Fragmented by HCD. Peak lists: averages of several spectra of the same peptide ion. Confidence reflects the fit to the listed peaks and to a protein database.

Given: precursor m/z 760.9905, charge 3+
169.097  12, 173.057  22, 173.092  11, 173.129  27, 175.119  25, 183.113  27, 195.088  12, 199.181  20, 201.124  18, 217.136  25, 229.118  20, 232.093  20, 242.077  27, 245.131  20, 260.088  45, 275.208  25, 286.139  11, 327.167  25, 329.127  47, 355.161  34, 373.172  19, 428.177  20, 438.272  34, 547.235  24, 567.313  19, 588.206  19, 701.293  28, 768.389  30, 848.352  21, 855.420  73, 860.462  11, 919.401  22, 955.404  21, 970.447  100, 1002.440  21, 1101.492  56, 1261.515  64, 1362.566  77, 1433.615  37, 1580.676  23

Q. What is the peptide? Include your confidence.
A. IN[Deamidated]GSPAC[Carbamidomethyl]FATC[Carbamidomethyl]MDSSNEYKK, very strong, 99%

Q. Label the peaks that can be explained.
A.
* 275.208 = y2
* 438.272 = y3
* 567.313 = y4
* 768.389 = y6
* 855.420 = y7
* 970.447 = y8
* 1101.492 = y9
* 1261.515 = y10
* 1362.566 = y11
* 1433.615 = y12
* 1580.676 = y13
* 229.118 = b2
* 286.139 = b3
* 373.172 = b4
* 701.293 = b7
* 848.352 = b8
* 919.401 = b9
* 355.161 = b4-H2O
* 1002.440 = b10-H2O
* 201.124 = a2
* 169.097 = int PA
* 173.057 = int N[Deamidated]G
* 173.092 = int AT
* 242.077 = int N[Deamidated]GS-H2O
* 260.088 = int N[Deamidated]GS
* 329.127 = int PAC[Carbamidomethyl]
* 547.235 = int PAC[Carbamidomethyl]FA